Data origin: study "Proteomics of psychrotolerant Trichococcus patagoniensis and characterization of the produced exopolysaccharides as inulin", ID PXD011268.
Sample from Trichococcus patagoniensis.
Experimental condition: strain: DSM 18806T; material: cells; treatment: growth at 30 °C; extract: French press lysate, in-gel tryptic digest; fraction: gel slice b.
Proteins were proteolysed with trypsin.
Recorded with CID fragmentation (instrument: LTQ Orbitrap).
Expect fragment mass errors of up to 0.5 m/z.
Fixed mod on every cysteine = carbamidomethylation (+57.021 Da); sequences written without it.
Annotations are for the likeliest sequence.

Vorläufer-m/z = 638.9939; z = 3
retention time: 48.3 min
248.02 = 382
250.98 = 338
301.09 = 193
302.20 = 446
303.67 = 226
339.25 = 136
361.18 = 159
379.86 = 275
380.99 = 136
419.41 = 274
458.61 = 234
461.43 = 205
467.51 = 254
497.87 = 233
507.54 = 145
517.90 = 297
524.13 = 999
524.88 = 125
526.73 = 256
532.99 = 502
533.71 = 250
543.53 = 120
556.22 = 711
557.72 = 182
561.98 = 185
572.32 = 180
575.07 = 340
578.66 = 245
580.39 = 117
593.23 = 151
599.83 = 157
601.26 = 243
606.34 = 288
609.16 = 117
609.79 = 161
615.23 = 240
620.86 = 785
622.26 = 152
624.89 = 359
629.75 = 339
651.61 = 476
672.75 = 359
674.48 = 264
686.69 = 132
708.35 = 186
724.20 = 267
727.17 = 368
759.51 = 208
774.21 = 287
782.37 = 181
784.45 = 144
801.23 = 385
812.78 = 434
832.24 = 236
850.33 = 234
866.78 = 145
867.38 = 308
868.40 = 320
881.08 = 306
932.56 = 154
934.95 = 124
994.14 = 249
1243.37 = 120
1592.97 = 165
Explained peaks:
mz,ion
850.33,y7
517.90,y9++
651.61,y12++
708.35,y13++
782.37,b8
497.87,b10++
532.99,b11++
461.43,y8++ or y4
Peptide: AADNEIPAVIAFELNDGR [probable]
Error: +6.0 ppm
Intensity explained: 13%
Bond coverage: 6 of 17
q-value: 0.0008
Source protein: Uncharacterized protein (UPF0371 family) (C8U37_1271, A0A2T5I9Z1)
Location: 359-376
Protein's organism: Trichococcus patagoniensis
Residues the ladder does not order: A1-E5, P7-A8, F12-R18